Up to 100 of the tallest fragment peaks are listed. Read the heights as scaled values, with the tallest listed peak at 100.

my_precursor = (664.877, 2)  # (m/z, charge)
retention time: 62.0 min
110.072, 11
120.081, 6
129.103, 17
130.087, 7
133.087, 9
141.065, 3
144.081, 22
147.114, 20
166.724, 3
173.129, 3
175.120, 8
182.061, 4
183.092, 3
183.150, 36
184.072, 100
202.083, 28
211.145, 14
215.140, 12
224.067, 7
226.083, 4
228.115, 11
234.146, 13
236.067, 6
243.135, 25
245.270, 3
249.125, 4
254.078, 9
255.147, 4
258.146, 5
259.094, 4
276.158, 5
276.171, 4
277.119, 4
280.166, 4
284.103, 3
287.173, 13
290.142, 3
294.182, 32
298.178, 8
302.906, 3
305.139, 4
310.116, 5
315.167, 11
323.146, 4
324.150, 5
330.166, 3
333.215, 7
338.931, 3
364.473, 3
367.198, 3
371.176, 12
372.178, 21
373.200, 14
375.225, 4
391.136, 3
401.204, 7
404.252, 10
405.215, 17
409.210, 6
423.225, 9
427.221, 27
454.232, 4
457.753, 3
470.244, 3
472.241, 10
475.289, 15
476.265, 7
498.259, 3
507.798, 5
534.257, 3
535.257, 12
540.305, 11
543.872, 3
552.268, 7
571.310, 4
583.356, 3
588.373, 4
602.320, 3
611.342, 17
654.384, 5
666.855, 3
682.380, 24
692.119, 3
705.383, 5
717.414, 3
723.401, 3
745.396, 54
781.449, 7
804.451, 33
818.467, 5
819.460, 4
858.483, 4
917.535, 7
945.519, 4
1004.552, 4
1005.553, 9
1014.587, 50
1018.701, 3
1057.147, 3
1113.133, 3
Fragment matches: b_2-H2O = 184.072 | y_10 = 1014.587 | y_8 = 804.451 | b_2 = 202.083 | internal PISE = 427.221 | y_1 = 147.114 | internal PISEIA = 611.342 | y_1-H2O = 129.103 | y_5 = 475.289 | a_3 = 287.173 | y_2 = 234.146 | b_3 = 315.167 | internal PISEI = 540.305 | y_4 = 404.252 | internal PIS = 298.178 | y_9 = 917.535 | y_1-NH3 = 130.087 | internal SEIA = 401.204 | y_3 = 333.215 | y_10²⁺ = 507.798 | internal AVS = 258.146 | y_6 = 588.373 | internal PIS-H2O = 280.166 | internal ISE = 330.166 | y_7 = 717.414
Candidate sequences: {"[+43.0058]-SALPISEIAAVSK": "confident, 99%"}
PTMs: carbamylation on the N-terminus
Formula: C58H101N15O20
Calculated mass: 1327.7347 Da
Bonds covered: 11 of 12
Protein match: Trifunctional enzyme subunit alpha, mitochondrial (HADHA, P40939)
Location: 477-489
Taxon: Homo sapiens
Order taken from the database: S1-A2

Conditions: Organism(s): Homo sapiens. Sample details: clinical group: histologically normal; time: adult; material: heart; extract: basic reversed-phase peptide fractionation; method: basic reversed-phase fractionation, LTQ Orbitrap Velos; fraction: 23. MS2 fragmentation method: HCD.